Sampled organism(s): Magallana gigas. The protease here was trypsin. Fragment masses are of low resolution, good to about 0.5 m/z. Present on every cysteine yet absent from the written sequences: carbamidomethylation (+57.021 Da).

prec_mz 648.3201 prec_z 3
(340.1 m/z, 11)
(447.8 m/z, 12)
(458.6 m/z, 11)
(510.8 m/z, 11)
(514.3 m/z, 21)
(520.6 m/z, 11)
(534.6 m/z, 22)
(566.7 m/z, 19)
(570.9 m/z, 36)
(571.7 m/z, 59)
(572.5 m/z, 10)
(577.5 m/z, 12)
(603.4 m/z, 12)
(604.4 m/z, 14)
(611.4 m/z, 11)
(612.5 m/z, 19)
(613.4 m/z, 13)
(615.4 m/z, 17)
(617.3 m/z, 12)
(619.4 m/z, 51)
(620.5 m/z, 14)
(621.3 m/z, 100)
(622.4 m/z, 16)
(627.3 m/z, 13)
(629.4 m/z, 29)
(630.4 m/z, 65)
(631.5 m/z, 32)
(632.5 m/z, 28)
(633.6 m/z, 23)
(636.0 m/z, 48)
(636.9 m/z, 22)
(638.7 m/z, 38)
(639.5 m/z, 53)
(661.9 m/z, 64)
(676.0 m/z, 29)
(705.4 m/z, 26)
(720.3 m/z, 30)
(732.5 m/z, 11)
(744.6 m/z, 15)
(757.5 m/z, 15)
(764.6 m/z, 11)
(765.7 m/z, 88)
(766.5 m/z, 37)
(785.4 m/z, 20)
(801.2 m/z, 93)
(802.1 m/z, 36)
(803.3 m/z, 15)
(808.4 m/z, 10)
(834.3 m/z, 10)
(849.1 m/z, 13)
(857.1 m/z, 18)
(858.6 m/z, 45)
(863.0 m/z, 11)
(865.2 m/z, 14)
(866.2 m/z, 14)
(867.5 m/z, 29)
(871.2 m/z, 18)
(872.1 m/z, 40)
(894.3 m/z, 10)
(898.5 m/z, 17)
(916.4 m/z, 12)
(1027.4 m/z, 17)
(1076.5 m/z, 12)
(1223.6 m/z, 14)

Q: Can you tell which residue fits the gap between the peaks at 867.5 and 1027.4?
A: The observed gap, 159.9, agrees with the residue mass of cysteine (C) with carbamidomethylation, 160.0.

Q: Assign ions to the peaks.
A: y5 (621.3), y6 (720.3), y7 (867.5), y8 (1027.4), y8 2+ (514.3), y9 2+ (570.9), y15 2+ (872.1), b6 (617.3), b9 (916.4), b9 2+ (458.6), b10 (1076.5), b11 (1223.6), b11 2+ (612.5), b12 2+ (661.9), b15 2+ (834.3), b8-H2O (785.4), y5-H2O or b11-H2O 2+ (603.4), y5 13C (622.4)

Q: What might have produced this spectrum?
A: TVTEADSVLCFVPFTEK (prob. 0.99)

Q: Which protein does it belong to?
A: Myotubularin phosphatase domain-containing protein (A0A8W8MJA8), residues 62 to 78; the same sequence is also encoded elsewhere (other genes: 6).

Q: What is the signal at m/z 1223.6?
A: m/z 1223.6 is assigned as b11, that is, the first 11 residues (TVTEADSVLCF), charge 1+.

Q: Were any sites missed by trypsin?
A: Count: 0.